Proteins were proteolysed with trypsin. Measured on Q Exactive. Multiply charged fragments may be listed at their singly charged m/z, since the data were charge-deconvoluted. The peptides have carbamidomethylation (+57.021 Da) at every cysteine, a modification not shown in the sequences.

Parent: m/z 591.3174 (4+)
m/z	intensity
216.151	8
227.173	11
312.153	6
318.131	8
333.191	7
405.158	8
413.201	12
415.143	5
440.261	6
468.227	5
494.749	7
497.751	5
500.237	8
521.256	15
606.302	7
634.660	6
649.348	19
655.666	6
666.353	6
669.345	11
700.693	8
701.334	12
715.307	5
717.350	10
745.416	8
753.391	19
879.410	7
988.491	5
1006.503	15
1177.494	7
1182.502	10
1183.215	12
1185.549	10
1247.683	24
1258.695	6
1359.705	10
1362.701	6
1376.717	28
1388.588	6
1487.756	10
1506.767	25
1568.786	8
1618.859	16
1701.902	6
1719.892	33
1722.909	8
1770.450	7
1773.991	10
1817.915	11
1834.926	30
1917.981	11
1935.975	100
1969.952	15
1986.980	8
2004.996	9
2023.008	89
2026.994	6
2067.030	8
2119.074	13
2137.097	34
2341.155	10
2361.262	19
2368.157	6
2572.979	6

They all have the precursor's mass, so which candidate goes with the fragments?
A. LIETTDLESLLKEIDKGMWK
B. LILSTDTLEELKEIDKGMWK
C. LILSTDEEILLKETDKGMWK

It is B, LILSTDTLEELKEIDKGMWK.

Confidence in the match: firm
Peak assignments:
y2: 333.191
y4: 521.256
y5: 649.348
y8: 1006.503
y10: 1247.683
y11: 1376.717
y12++: 753.391
y13: 1618.859
y14: 1719.892
y15: 1834.926
y16: 1935.975
y17: 2023.008
b2: 227.173
y8-H2O: 988.491
y8-H2O++: 494.749
y11-NH3: 1359.705
y12-H2O: 1487.756
y14-H2O: 1701.902
y15-NH3: 1817.915
y16-H2O: 1917.981
y17-H2O: 2004.996
y18-NH3: 2119.074
int(TDT): 318.131